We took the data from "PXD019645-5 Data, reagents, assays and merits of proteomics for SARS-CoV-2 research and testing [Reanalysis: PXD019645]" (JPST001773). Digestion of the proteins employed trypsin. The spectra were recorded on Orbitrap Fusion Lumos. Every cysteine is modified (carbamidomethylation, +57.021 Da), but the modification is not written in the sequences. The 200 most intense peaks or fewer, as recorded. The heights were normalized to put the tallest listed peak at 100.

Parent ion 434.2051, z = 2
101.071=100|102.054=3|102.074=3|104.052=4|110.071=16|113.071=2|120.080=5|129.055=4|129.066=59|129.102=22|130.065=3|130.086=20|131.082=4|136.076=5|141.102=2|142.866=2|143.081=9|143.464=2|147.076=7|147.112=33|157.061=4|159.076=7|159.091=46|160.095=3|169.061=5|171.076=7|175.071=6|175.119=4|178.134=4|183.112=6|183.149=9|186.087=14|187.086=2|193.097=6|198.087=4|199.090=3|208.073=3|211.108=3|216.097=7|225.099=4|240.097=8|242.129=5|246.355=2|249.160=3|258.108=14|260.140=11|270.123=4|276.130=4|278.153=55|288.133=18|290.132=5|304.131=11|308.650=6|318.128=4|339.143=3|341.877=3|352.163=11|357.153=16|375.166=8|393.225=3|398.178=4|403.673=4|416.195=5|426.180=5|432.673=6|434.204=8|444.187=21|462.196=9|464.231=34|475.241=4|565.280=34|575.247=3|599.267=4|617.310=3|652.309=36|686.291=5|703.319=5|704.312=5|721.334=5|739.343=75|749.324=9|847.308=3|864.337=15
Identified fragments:
y1+ +K: 147.112
y2+ +M: 278.153
y3+ +W: 464.231
y4+ +T: 565.280
y5+ +S: 652.309
y6+ +S: 739.343
b2+ +GA: 129.066
b3+ +S: 216.097
y1-H2O+: 129.102
y1-NH3+: 130.086
y2-H2O+: 260.140
y6-H2O+: 721.334
b3-H2O+: 198.087
a2+: 101.071
p++: 434.204
int(AS-CO): 131.082
int(SS-CO): 147.076
int(SS-H2O): 157.061
int(AS): 159.076
int(SS): 175.071
int(TW-H2O): 270.123
int(TW): 288.133
int(WM-CO): 290.132
int(WM): 318.128
int(STW-H2O): 357.153
int(STW): 375.166
int(SSTW): 462.196
immonium M: 104.052
immonium W: 159.091
a2+ 13C: 102.074
immonium W 13C: 160.095
Sequences that fit:
1) GASSTWMK (very strong)
Mods: none
Chemical formula: C37H58N10O12S
Bonds covered: 6 of 7
Residues the ladder does not order: G1-A2